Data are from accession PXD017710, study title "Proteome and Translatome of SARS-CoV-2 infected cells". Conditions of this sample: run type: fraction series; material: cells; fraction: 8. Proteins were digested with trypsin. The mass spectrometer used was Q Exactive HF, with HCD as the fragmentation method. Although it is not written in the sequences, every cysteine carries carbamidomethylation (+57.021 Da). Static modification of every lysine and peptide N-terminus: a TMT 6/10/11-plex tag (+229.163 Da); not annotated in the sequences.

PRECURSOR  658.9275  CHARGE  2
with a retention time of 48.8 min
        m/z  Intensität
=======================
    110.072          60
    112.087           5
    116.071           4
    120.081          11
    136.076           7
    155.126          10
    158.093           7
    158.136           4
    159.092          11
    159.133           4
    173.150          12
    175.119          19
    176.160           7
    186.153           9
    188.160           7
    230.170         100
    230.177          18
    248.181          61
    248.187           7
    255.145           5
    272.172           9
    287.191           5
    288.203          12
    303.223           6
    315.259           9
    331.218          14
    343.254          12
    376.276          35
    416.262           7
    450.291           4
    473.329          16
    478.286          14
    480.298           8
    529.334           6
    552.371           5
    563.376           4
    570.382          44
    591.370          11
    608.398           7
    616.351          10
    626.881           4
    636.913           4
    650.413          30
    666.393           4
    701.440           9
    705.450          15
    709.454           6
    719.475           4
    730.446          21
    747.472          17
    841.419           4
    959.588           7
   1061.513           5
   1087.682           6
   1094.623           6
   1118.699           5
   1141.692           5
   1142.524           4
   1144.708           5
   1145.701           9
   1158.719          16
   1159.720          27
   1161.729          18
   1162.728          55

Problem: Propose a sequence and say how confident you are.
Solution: TFLRPPK
ID confidence: 0.98

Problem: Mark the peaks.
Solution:
y1: 376.276
y2: 473.329
y3: 570.382
b1: 331.218
b2: 478.286
b3: 591.370
b4: 747.472
y3-H2O: 552.371
y4-NH3: 709.454
b4-NH3: 730.446
a1: 303.223
a2: 450.291
a3: 563.376
a4: 719.475
p-NH3(2+): 650.413
immonium R-NH3: 112.087
immonium F: 120.081
whole tag: 230.170

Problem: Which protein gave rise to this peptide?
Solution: DnaJ homolog subfamily C member 8 (DNAJC8, O75937), residues 240 to 246.

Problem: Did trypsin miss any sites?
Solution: None.

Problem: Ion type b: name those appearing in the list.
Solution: b1, b2, b3 and b4.

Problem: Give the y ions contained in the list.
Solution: y1, y2 and y3.